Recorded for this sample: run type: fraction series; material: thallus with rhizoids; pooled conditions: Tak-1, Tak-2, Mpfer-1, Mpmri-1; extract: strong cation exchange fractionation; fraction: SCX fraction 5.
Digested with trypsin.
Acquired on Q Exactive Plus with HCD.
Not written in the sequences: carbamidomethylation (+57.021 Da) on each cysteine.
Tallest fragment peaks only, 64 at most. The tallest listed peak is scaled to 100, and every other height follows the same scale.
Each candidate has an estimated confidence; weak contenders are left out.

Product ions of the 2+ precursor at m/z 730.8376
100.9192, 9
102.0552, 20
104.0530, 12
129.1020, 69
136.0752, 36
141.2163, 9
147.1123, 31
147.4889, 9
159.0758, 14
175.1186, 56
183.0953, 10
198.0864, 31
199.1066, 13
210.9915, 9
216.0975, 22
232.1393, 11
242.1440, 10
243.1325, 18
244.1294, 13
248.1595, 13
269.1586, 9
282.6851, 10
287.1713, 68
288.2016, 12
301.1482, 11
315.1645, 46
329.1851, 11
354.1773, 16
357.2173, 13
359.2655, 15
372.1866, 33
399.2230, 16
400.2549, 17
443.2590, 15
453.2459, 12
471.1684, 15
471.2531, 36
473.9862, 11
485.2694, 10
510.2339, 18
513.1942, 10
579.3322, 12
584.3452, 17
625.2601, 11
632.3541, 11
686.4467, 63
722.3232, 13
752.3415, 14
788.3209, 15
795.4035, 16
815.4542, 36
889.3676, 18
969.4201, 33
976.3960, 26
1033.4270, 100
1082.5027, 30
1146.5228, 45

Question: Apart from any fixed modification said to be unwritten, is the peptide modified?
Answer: Modified: yes (oxidation on M12).

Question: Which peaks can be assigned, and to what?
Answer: y1 +R (175.1186), y4 +SM(ox)T (510.2339), y5 +D (625.2601), y6 +Y (788.3209), y7 +T (889.3676), y8 +S (976.3960), y9 +G (1033.4270), b2 +AS (159.0758), b3 +G (216.0975), b4 +V (315.1645), b6 +LG (485.2694), y9-CH4SO (969.4201), y10-CH4SO (1082.5027), b3-H2O (198.0864), a4 (287.1713), prec-NH3++ (722.3232), SGV internal (244.1294), Imm-M (104.0530), Imm-Y (136.0752)

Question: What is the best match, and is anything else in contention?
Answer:
1. ASGVLGSTYDSM(ox)TR (prob. 99%)

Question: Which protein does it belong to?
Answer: F-box domain-containing protein (AXG93_1927s1000, A0A176W5R2), residues 354 to 367 (other genes whose proteins hold it: 1).

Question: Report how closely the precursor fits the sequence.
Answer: Calculation gives m/z 730.8379, hence an error of -0.5 ppm.

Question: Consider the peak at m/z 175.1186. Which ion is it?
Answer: The peak at m/z 175.1186 belongs to y1, i.e. the last residue (R), charge 1+.

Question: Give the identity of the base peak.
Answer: The ion y9 accounts for m/z 1033.4270: the last 9 residues (GSTYDSMTR), charge 1+.